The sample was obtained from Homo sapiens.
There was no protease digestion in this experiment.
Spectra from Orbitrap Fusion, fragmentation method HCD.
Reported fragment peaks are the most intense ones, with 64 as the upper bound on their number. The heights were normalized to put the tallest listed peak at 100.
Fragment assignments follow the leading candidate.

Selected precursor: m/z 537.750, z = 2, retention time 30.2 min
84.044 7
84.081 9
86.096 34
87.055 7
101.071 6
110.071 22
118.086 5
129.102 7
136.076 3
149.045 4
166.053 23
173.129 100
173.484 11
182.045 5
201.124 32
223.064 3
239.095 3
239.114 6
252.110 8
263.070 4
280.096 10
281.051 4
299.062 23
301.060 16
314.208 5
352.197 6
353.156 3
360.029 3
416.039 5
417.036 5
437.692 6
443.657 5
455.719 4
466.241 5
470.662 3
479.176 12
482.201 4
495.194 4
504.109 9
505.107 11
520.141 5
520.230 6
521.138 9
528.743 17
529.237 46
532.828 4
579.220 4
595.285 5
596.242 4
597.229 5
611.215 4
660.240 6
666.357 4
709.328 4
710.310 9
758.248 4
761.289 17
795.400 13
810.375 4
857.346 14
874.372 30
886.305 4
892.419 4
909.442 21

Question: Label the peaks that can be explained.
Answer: 166.053 [y(1) +M(ox)] | 280.096 [y(2) +N] | 660.240 [y(5) +HNE] | 761.289 [y(6) +T] | 874.372 [y(7) +L] | 437.692 [y(7) 2+] | 201.124 [b(2) +SL] | 314.208 [b(3) +L] | 666.357 [b(6) +THN] | 795.400 [b(7) +E] | 909.442 [b(8) +N] | 263.070 [y(2)-NH3] | 596.242 [y(5)-CH4SO] | 810.375 [y(7)-CH4SO] | 857.346 [y(7)-NH3] | 892.419 [b(8)-NH3] | 173.129 [a(2)] | 528.743 [precursor-H2O 2+] | 529.237 [precursor-NH3 2+] | 239.114 [int. TH] | 252.110 [int. HN] | 352.197 [int. LTH] | 353.156 [int. THN] | 466.241 [int. LTHN] | 482.201 [int. THNE] | 495.194 [int. HNEN] | 84.044 [E-H2O immonium] | 86.096 [L/I immonium] | 87.055 [N immonium] | 110.071 [H immonium]

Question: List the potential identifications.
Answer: SLLTHNENM(ox) (0.99)